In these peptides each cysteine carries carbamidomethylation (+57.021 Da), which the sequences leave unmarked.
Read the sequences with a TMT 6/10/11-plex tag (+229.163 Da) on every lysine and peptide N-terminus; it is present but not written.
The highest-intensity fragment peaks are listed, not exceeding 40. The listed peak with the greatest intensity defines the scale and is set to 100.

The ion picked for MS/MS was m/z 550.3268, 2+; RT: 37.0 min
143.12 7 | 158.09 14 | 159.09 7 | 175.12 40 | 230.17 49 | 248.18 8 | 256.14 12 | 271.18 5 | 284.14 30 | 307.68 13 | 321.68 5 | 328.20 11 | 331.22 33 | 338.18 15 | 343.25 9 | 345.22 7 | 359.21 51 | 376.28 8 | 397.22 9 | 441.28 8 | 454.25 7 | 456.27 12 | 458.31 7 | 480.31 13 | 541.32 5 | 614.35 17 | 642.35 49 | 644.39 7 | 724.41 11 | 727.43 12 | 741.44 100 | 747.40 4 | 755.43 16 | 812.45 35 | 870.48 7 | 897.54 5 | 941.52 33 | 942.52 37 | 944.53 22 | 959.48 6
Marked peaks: y1 +R = 175.12, y3 +GL = 345.22, y4 +I = 458.31, y5 +W = 644.39, y6 +P = 741.44, b1 +E = 359.21, b2 +P = 456.27, b3 +W = 642.35, b4 +I = 755.43, b5 +G = 812.45, y1-NH3 = 158.09, y2-NH3 = 271.18, y3-NH3 = 328.20, y4-NH3 = 441.28, y6-NH3 = 724.41, a1 = 331.22, a3 = 614.35, a4 = 727.43, precursor-H2O^2 = 541.32, internal PW-CO = 256.14, internal PW = 284.14, internal PWI = 397.22, internal PWIG = 454.25, immonium W = 159.09, tag ion = 230.17
Interpretation: EPWIGLR
Confidence: confident, 99%
Formula: C49[13C]4H83N12[15N]O12 | Monoisotopic mass: 1098.6389 Da | Share of listed intensity explained: 74% | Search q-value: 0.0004 | Protein: C-type lectin domain family 2 member L (Clec2l, Q0ZCA7) | Position in protein: 151-157 | Protein's organism: Rattus norvegicus | Order taken from the database: none

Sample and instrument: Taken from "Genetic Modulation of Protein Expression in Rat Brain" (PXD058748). Biological source: Rattus norvegicus. Brain proteomes of two parental rat strains and 29 HXB/BXH recombinant inbred strains were profiled by TMT-based proteomics to map genetic regulation of protein expression. Runs are fractions of pooled TMT-labelled samples, so individual strains are mixed within each run. The sample: material: whole brain. The proteins underwent trypsin digestion. Spectra were recorded on Orbitrap Fusion using HCD fragmentation.